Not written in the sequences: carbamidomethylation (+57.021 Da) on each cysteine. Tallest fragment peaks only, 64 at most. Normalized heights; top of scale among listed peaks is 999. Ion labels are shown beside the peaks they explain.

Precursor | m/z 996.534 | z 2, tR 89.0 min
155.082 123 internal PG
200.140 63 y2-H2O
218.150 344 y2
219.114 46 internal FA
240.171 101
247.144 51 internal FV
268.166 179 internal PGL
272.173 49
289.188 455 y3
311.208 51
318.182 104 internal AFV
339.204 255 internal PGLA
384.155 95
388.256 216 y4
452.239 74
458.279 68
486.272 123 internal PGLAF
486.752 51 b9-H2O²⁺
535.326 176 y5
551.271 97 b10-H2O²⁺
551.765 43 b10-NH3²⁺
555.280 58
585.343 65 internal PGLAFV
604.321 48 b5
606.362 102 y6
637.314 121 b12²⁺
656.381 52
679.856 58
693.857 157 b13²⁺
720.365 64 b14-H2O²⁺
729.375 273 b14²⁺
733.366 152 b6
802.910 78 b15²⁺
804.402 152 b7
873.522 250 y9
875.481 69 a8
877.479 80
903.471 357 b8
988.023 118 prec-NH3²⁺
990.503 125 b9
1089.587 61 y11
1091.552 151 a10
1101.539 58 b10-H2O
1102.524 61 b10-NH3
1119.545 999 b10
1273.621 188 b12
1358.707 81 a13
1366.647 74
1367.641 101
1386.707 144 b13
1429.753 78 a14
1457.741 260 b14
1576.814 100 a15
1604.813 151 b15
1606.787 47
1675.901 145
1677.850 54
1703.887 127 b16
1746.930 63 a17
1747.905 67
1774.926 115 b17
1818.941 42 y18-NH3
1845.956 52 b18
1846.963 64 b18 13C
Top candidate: RQTFAEAVSEPGLAFVAAK, confident, 99%
Chemical formula: C90H142N24O27; Intensity explained: 86%; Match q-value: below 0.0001; Observed mass: 1991.053 Da; Stretches of unproven order: R1-A5, P11-G12

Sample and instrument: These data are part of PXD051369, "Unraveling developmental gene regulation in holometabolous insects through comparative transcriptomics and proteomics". Sampled organism(s): Bombyx mori. Protein digestion was performed with trypsin. These are HCD spectra acquired on Orbitrap Exploris 480.